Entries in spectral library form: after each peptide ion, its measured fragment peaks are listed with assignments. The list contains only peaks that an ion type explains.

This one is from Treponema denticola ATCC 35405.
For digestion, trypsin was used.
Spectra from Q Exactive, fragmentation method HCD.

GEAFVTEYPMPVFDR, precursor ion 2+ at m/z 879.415
120.081 = 61% [F immonium],
136.076 = 22% [Y immonium],
158.093 = 6% [y1-NH3],
159.077 = 14% [a2],
169.134 = 12% [internal PV-CO],
175.119 = 72% [y1],
183.113 = 11% [internal VT-H2O],
187.072 = 67% [b2],
191.118 = 20% [internal AF-CO],
197.129 = 15% [internal PV],
201.087 = 12% [internal EA],
201.124 = 10% [internal VT],
213.087 = 8% [internal TE-H2O],
219.114 = 22% [internal AF],
219.149 = 18% [internal FV-CO],
229.100 = 9% [internal PM],
231.097 = 11% [internal TE],
247.144 = 10% [internal FV],
258.108 = 93% [b3],
261.124 = 7% [internal YP],
273.120 = 5% [y2-NH3],
290.147 = 6% [y2],
344.197 = 7% [internal PVF],
376.150 = 7% [internal TEY-H2O],
377.183 = 22% [a4],
394.161 = 5% [internal TEY],
405.176 = 13% [b4],
420.188 = 11% [y3-NH3],
425.222 = 7% [internal PMPV],
437.215 = 9% [y3],
459.224 = 20% [internal PVFD],
616.310 = 19% [y5-NH3],
633.337 = 29% [y5],
764.378 = 7% [y6],
844.403 = 7% [y7-NH3],
861.429 = 100% [y7],
1007.468 = 5% [y8-NH3],
1024.493 = 61% [y8],
1135.523 = 5% [y9-H2O],
1153.536 = 23% [y9],
1254.583 = 66% [y10],
1353.652 = 22% [y11]
Match confidence: very strong, 99%

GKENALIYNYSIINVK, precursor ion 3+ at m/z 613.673
129.102 = 18% [y1-H2O],
130.086 = 7% [y1-NH3],
136.076 = 100% [Y immonium],
147.113 = 13% [y1],
173.129 = 8% [internal SI-CO],
186.124 = 15% [b2],
199.181 = 5% [internal LI-CO],
201.124 = 7% [internal SI],
214.119 = 3% [internal NV],
227.176 = 3% [internal LI],
228.135 = 14% [internal IN],
246.181 = 10% [y2],
250.118 = 6% [internal YN-CO],
278.114 = 14% [internal YN],
297.120 = 4% [internal ENA-H2O],
297.156 = 3% [b3-H2O],
314.208 = 3% [internal SII],
315.130 = 8% [internal ENA],
315.167 = 3% [b3],
327.203 = 4% [internal INV],
341.220 = 6% [internal IIN],
343.197 = 7% [y3-NH3],
360.225 = 20% [y3],
473.309 = 18% [y4],
500.244 = 8% [b5],
586.395 = 9% [y5],
596.304 = 7% [b6-NH3],
673.426 = 18% [y6],
698.420 = 3% [a7],
709.390 = 3% [b7-NH3],
726.414 = 10% [b7],
797.417 = 7% [b14^2+],
836.490 = 5% [y7]
Match confidence: very strong, 99%

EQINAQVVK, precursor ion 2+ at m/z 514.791
129.102 = 100% [y1-H2O],
130.086 = 59% [y1-NH3],
147.113 = 87% [y1],
228.169 = 10% [y2-H2O],
240.098 = 81% [b2-H2O],
241.082 = 14% [b2-NH3],
246.181 = 39% [y2],
258.109 = 27% [b2],
299.172 = 43% [internal INA],
314.146 = 67% [internal NAQ],
327.204 = 7% [internal QVV],
345.250 = 28% [y3],
353.182 = 9% [b3-H2O],
413.215 = 37% [internal NAQV],
427.230 = 17% [internal QINA],
455.298 = 8% [y4-H2O],
456.283 = 11% [y4-NH3],
473.309 = 10% [y4],
538.263 = 16% [b5-H2O],
544.346 = 28% [y5],
641.361 = 11% [y6-NH3],
658.389 = 43% [y6],
771.473 = 23% [y7]
Match confidence: very strong, 99%

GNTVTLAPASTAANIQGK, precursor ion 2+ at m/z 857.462
129.103 = 17% [y1-H2O],
130.086 = 8% [y1-NH3],
169.097 = 9% [internal AP],
172.072 = 18% [b2],
173.129 = 8% [internal TV-CO],
183.113 = 9% [internal TV-H2O],
187.144 = 8% [internal TL-CO],
201.124 = 15% [internal TV],
204.135 = 9% [y2],
215.139 = 16% [internal TL],
216.098 = 10% [internal NT],
255.109 = 57% [b3-H2O],
256.132 = 7% [internal PAS],
273.120 = 42% [b3],
314.180 = 10% [y3-H2O],
315.165 = 16% [y3-NH3],
327.167 = 12% [internal APAS],
332.193 = 17% [y3],
354.177 = 17% [b4-H2O],
428.217 = 16% [internal PASTA],
445.278 = 12% [y4],
455.224 = 8% [b5-H2O],
499.254 = 18% [internal PASTAA],
542.297 = 8% [y5-NH3],
559.320 = 25% [y5],
568.304 = 8% [b6-H2O],
630.358 = 23% [y6],
639.349 = 8% [b7-H2O],
640.336 = 10% [b7-NH3],
701.392 = 13% [y7],
802.439 = 10% [y8],
889.469 = 19% [y9],
1040.541 = 12% [y11-NH3],
1057.565 = 100% [y11],
1128.603 = 29% [y12],
1241.687 = 9% [y13],
1342.736 = 12% [y14]
Match confidence: very strong, 99%

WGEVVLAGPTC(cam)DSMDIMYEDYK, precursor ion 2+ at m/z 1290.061
129.102 = 16% [y1-H2O],
130.086 = 8% [y1-NH3],
136.076 = 18% [Y immonium],
147.113 = 16% [y1],
159.092 = 52% [W immonium],
171.149 = 7% [internal VV-CO],
187.071 = 11% [internal GE],
199.144 = 11% [internal VV],
201.124 = 8% [internal EV-CO],
213.160 = 9% [internal VL],
229.118 = 18% [internal EV],
244.109 = 41% [b2],
256.129 = 6% [internal GPT],
286.138 = 48% [internal GEV],
293.114 = 7% [internal YE],
310.176 = 47% [y2],
345.156 = 9% [a3],
360.159 = 7% [internal MDI],
373.151 = 100% [b3],
385.208 = 23% [internal GEVV],
408.140 = 16% [internal YED],
425.202 = 17% [y3],
472.220 = 42% [b4],
474.166 = 20% [internal PTC(cam)D],
536.235 = 7% [y4-H2O],
539.181 = 8% [internal MYED],
554.247 = 16% [y4],
571.289 = 12% [b5],
717.310 = 25% [y5],
848.350 = 28% [y6],
961.435 = 17% [y7],
1076.461 = 9% [y8],
1294.537 = 9% [y10],
1824.714 = 8% [y15]
Match confidence: very strong, 99%